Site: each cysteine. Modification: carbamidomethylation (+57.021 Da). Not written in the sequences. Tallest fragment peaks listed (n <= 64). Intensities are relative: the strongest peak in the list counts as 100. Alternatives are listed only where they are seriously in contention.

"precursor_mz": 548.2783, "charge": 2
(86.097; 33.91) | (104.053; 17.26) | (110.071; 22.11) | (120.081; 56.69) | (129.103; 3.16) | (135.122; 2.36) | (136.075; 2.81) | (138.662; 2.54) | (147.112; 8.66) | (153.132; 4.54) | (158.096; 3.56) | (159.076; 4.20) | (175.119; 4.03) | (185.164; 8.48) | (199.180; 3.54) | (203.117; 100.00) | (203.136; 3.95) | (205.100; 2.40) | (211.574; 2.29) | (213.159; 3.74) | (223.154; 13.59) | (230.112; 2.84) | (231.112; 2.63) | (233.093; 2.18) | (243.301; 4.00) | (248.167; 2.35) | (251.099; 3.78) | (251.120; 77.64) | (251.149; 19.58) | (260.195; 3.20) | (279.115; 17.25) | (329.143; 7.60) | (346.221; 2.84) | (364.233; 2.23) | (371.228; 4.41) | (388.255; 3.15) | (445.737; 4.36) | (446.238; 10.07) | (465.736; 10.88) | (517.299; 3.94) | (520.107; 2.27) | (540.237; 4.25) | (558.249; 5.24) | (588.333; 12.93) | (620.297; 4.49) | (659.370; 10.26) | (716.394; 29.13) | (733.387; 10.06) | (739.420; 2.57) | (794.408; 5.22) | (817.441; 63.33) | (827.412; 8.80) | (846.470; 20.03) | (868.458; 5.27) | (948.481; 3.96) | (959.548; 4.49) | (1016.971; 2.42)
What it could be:
1) FMTGAAEQIK	confident
PTMs: none
Theoretical neutral mass: 1094.5430 Da
Error: -0.9 ppm
Bond coverage: 9 of 9
Residues whose order the peaks leave open: none
Annotation:
147.112: y1
260.195: y2
388.255: y3
517.299: y4
588.333: y5
659.370: y6
716.394: y7
817.441: y8
948.481: y9
279.115: b2
129.103: y1-H2O
371.228: y3-NH3
465.736: y9-H2O++
251.120: a2
159.076: internal TG
205.100: internal MT-CO
230.112: internal TGA
233.093: internal MT
329.143: internal AEQ
86.097: L/I immonium
104.053: M immonium
120.081: F immonium

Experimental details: The biological source of the sample is Homo sapiens. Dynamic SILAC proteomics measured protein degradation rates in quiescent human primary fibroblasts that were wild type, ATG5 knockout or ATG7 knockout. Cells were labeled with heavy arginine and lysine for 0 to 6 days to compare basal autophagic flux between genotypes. Sample details: strain: HCA2-hTert; material: primary fibroblasts; genotype: ATG7 knockout; treatment: heavy SILAC labeling (13C6 Arg, 13C6 Lys); time: 2 days of labeling; medium: SILAC MEM with 15% dialyzed FBS; setting: confluent quiescent culture. Ion dissociation was performed by HCD.